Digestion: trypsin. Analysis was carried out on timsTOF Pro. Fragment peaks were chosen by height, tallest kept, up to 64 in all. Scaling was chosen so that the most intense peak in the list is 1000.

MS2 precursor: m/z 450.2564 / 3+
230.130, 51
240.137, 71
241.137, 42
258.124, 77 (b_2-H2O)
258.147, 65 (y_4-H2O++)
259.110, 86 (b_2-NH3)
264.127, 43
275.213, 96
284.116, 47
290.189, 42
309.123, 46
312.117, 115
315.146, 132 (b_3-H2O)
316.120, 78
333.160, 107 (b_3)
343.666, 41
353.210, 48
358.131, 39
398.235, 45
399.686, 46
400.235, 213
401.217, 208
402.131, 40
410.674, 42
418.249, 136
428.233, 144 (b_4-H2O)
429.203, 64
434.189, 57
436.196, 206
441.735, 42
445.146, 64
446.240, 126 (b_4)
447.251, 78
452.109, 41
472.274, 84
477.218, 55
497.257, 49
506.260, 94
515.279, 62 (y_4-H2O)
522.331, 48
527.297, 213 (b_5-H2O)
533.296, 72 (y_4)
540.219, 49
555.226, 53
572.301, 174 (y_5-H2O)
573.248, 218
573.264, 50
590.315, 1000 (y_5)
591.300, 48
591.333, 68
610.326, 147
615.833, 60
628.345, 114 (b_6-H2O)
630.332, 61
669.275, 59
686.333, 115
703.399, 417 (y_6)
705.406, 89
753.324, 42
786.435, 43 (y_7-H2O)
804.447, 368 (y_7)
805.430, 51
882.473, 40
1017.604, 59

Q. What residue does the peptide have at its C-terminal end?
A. That is lysine (K).

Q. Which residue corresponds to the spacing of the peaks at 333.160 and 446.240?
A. It works out to 113.080, which fits leucine or isoleucine (L/I) (residue mass 113.084).

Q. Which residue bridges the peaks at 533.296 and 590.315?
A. Gap 57.019: glycine (G), residue mass 57.021.

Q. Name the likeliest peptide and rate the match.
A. QFGIVTIGEEKK
Probability correct: 99%
Runners-up: n/a

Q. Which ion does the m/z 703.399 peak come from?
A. Peak m/z 703.399 -> y_6: the last 6 residues (IGEEKK), charge 1+.

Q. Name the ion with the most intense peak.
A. You are looking at y_5 at m/z 590.315, which corresponds to the last 5 residues (GEEKK), charge 1+.

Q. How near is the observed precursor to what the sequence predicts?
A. The calculated m/z is 450.2539, so the error is +5.6 ppm.